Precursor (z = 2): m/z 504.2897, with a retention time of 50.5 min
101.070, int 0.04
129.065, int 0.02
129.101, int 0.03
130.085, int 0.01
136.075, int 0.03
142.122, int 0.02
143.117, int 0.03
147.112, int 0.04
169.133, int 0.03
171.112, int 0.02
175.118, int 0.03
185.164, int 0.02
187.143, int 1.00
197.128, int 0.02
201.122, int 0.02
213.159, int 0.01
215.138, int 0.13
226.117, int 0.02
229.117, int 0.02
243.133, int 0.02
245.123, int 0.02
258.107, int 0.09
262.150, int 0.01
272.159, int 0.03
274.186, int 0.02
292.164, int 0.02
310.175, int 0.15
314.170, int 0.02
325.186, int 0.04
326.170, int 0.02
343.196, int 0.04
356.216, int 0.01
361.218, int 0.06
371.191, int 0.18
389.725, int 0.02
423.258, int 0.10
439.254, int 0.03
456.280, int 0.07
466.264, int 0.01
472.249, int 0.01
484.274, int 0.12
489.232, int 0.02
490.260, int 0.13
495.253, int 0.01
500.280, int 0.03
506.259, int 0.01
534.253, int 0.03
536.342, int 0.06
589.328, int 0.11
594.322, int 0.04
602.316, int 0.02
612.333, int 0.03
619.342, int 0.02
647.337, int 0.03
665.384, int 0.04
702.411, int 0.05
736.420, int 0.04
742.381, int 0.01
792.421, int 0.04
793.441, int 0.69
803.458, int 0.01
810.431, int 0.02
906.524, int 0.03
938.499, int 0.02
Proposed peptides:
1) TLGAELLYK - 99%
Mods: none
Calculated mass: 1006.5699 Da
Matched intensity: 71%
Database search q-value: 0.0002
Stretches of unproven order: none
Fragment assignments: {"GA-CO internal": 101.07, "GA internal": 129.07, "y1-H2O+": 129.10, "y1-NH3+": 130.09, "immonium Y": 136.08, "LG-CO internal": 143.12, "y1+": 147.11, "LG internal": 171.11, "a2+": 187.14, "b2-H2O+": 197.13, "b2+": 215.14, "EL internal": 243.13, "GAE internal": 258.11, "b3+": 272.16, "y2-H2O+": 292.16, "y2+": 310.18, "AEL internal": 314.17, "b4-H2O+": 325.19, "b4+": 343.20, "ELL internal": 356.22, "LGAE internal": 371.19, "y3+": 423.26, "y4+": 536.34, "y5+": 665.38, "y6+": 736.42, "y7+": 793.44, "y8+": 906.52}

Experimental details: The protein sample was treated with trypsin for digestion. Fragmentation was carried out by HCD, with Orbitrap Fusion Lumos as the instrument.